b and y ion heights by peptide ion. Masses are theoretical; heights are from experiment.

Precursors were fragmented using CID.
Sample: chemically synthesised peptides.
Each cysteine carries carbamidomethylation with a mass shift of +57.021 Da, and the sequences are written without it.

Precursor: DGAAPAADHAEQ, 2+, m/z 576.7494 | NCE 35
173.056;4 = b2
244.093;35 = b3
315.130;28 = b4
412.183;2 = b5
419.688;25 = y8^2
455.207;17 = y9^2
483.220;3 = b6
484.215;3 = y4
490.725;5 = y10^2
503.715;6 = b11^2
519.236;2 = y11^2
554.257;8 = b7
599.242;5 = y5
670.279;5 = y6
741.316;2 = y7
806.343;2 = b9
838.369;100 = y8
877.380;3 = b10
909.406;9 = y9
1006.422;20 = b11

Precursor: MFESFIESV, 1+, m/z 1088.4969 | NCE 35
408.159;15 = b3
447.245;5 = y4
495.191;11 = b4
594.313;7 = y5
642.259;30 = b5
681.345;11 = y6
755.343;79 = b6
810.388;15 = y7
884.386;100 = b7
957.456;3 = y8
971.418;95 = b8

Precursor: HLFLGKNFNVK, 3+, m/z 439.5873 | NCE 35
147.113;12 = y1
246.181;7 = y2
251.150;46 = b2
254.150;1 = y4^2
311.171;9 = y5^2
348.713;4 = b6^2
360.224;8 = y3
375.219;10 = y6^2
398.219;31 = b3
403.730;21 = y7^2
405.735;9 = b7^2
460.272;12 = y8^2
479.269;3 = b8^2
507.293;39 = y4
511.303;33 = b4
533.806;81 = y9^2
536.290;15 = b9^2
568.324;74 = b5
585.825;22 = b10^2
590.348;57 = y10^2
621.336;100 = y5
696.419;22 = b6
749.430;4 = y6
806.452;13 = y7
810.462;1 = b7
919.536;1 = y8
957.531;1 = b8

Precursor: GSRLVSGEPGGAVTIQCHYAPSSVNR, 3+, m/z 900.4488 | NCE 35
289.162;2 = y2
301.162;3 = b3
388.230;1 = y3
414.246;2 = b4
442.235;1 = b9^2
470.746;2 = b10^2
475.262;4 = y4
499.257;3 = b11^2
513.314;9 = b5
515.757;6 = y9^2
534.775;9 = b12^2
562.294;5 = y5
584.309;5 = b13^2
595.772;5 = y10^2
600.346;4 = b6
634.833;3 = b14^2
657.368;6 = b7
659.347;100 = y6
691.375;4 = b15^2
716.344;10 = y12^2
730.384;78 = y7
755.405;5 = b16^2
766.867;9 = y13^2
786.410;60 = b8
816.402;6 = y14^2
835.420;8 = b17^2
851.920;3 = y15^2
880.431;6 = y16^2
883.463;20 = b9
893.448;43 = y8
903.949;7 = b18^2
940.485;7 = b10
957.468;43 = y18^2
985.481;59 = b19^2
997.506;15 = b11
1021.000;86 = b20^2
1021.989;40 = y19^2
1030.506;35 = y9
1050.500;5 = y20^2
1068.543;16 = b12
1069.526;12 = b21^2
1094.016;8 = y21^2
1113.042;3 = b22^2
1143.550;5 = y22^2
1156.558;5 = b23^2
1167.612;18 = b13
1190.537;29 = y10
1200.092;3 = y23^2
1206.092;6 = b24^2
1263.114;10 = b25^2
1268.659;10 = b14
1318.596;25 = y11
1321.659;1 = y25^2
1381.743;13 = b15
1431.680;6 = y12
1509.802;11 = b16
1532.727;7 = y13
1669.833;6 = b17

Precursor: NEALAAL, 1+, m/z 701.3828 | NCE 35
244.093;5 = b2
315.130;17 = b3
387.260;4 = y4
428.214;21 = b4
458.297;5 = y5
499.251;51 = b5
570.288;100 = b6

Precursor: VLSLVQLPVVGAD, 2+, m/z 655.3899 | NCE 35
205.082;3 = y2
262.103;21 = y3
300.192;1 = b3
361.172;25 = y4
413.276;4 = b4
460.240;2 = y5
512.344;20 = b5
557.293;100 = y6
640.403;54 = b6
670.377;55 = y7
753.487;88 = b7
798.436;34 = y8
850.540;1 = b8
897.504;8 = y9
949.608;47 = b9
1010.588;1 = y10
1048.677;74 = b10
1097.620;1 = y11
1105.698;17 = b11
1176.735;2 = b12

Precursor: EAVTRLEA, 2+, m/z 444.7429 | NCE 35
201.087;75 = b2
219.098;32 = y2
300.155;29 = b3
332.182;29 = y3
335.698;11 = b6^2
344.703;36 = y6^2
400.219;100 = b7^2
401.203;7 = b4
488.283;57 = y4
557.304;7 = b5
589.330;100 = y5
670.388;18 = b6
688.399;36 = y6
759.436;7 = y7
799.431;7 = b7

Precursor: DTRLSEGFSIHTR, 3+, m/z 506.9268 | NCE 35
175.119;9 = y1
207.116;17 = y3^2
263.658;13 = y4^2
276.167;26 = y2
307.174;26 = y5^2
373.183;4 = b3
380.709;13 = y6^2
409.219;22 = y7^2
413.226;100 = y3
453.719;13 = b8^2
473.741;9 = y8^2
486.267;17 = b4
497.235;26 = b9^2
526.310;43 = y4
573.299;13 = b5
613.342;78 = y5
622.307;17 = b11^2
651.849;9 = y11^2
672.831;9 = b12^2
702.342;30 = b6
759.363;39 = b7
760.410;17 = y6
817.432;9 = y7
906.432;22 = b8
993.464;17 = b9
1106.548;9 = b10

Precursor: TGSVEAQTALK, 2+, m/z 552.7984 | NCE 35
159.076;3 = b2
246.108;10 = b3
260.197;9 = y2
331.234;7 = y3
345.177;10 = b4
430.248;3 = y8^2
432.282;19 = y4
474.219;27 = b5
502.275;3 = y10^2
545.257;6 = b6
560.340;12 = y5
631.377;58 = y6
673.315;4 = b7
760.420;100 = y7
774.363;3 = b8
845.400;6 = b9
859.488;27 = y8
946.520;16 = y9
958.484;12 = b10
1003.542;1 = y10

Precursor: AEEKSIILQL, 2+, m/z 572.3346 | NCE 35
201.087;6 = b2
260.160;15 = y2
330.130;3 = b3
373.245;25 = y3
442.758;25 = b8^2
458.225;7 = b4
486.329;13 = y4
506.787;100 = b9^2
536.816;1 = y9^2
545.257;3 = b5
599.413;2 = y5
658.341;19 = b6
686.445;3 = y6
771.425;68 = b7
814.540;3 = y7
884.509;43 = b8
943.582;8 = y8
1012.567;8 = b9

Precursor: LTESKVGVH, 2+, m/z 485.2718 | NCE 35
156.077;26 = y1
215.139;29 = b2
255.145;3 = y2
312.167;12 = y3
313.685;5 = y6^2
344.182;4 = b3
358.203;2 = b7^2
378.206;39 = y7^2
407.737;9 = b8^2
411.235;37 = y4
428.730;100 = y8^2
431.214;8 = b4
539.330;16 = y5
559.309;9 = b5
626.362;60 = y6
658.377;10 = b6
715.398;4 = b7
755.405;100 = y7
814.467;43 = b8
856.452;12 = y8